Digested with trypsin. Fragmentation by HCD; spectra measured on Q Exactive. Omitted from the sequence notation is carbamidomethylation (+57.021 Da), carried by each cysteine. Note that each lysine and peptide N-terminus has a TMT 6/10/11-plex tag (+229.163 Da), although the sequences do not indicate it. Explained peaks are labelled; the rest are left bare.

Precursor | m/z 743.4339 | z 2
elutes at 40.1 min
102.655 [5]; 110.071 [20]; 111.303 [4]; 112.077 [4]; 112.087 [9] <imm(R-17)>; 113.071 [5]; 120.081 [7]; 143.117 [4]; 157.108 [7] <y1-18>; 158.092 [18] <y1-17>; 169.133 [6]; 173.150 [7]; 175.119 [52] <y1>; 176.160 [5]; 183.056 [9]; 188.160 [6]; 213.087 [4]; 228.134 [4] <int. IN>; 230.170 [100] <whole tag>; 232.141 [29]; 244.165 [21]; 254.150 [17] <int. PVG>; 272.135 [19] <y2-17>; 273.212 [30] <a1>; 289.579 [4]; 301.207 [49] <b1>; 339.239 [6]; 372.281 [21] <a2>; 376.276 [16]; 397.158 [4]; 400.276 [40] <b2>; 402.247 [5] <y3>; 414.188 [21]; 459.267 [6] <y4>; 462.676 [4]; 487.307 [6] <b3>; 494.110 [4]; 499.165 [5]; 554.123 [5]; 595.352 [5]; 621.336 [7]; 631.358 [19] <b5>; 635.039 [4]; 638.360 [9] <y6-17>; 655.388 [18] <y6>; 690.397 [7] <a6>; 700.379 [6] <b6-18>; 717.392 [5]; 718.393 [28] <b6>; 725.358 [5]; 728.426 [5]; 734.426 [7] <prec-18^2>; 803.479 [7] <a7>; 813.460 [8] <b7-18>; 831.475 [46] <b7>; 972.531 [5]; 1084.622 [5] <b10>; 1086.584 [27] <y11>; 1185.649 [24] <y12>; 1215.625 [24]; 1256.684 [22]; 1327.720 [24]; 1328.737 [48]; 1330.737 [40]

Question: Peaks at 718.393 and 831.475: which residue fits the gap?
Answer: Observed 113.082, residue mass 113.084, matched to leucine or isoleucine (L/I).

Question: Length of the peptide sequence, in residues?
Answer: Peptide length = 13 residues.

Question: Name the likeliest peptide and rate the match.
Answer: AVSGSSLPVGINR, probability 99%

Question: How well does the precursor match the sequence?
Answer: The error is +1.3 ppm relative to the theoretical m/z of 743.4330.

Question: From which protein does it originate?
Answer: CRK SH3-binding GNRP (Rapgef1, F1M8L9), residues 324 to 336; the same sequence is also encoded elsewhere (other genes: 1).

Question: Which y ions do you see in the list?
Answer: y1, y3, y4, y6, y11 and y12.

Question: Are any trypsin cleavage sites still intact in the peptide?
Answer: No site was missed.